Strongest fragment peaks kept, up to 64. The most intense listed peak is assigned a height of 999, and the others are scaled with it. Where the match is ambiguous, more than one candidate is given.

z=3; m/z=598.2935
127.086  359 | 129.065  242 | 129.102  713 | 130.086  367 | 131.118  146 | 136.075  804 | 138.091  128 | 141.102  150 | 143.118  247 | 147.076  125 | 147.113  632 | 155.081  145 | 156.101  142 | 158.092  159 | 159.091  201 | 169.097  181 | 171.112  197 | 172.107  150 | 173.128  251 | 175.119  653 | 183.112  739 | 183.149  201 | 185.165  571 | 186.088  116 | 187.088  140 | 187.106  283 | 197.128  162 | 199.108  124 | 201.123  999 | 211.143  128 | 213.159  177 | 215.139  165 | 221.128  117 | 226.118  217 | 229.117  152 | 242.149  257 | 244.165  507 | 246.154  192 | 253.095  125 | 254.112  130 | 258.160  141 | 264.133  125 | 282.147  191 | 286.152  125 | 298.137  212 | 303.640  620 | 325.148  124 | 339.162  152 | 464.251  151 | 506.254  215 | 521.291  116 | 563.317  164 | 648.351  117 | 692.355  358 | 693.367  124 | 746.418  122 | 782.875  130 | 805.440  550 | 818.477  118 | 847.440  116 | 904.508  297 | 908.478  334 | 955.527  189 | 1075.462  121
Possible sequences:
  EVSSSFDHVIK[+58.0055]ETTR | medium
Precursor neutral mass: 1791.859 Da
Peak identities: {"175.119": "y_1", "506.254": "y_4", "692.355": "y_5", "805.440": "y_6", "904.508": "y_7", "521.291": "y_8(2+)", "782.875": "y_13(2+)", "229.117": "b_2", "158.092": "y_1-NH3", "298.137": "b_3-H2O", "201.123": "a_2"}

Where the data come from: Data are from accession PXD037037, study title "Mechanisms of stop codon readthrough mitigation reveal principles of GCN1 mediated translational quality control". Organisms in this study: Caenorhabditis elegans and Homo sapiens. Proteolytic enzyme: trypsin. Tandem mass spectra were obtained on Q Exactive HF by means of HCD fragmentation.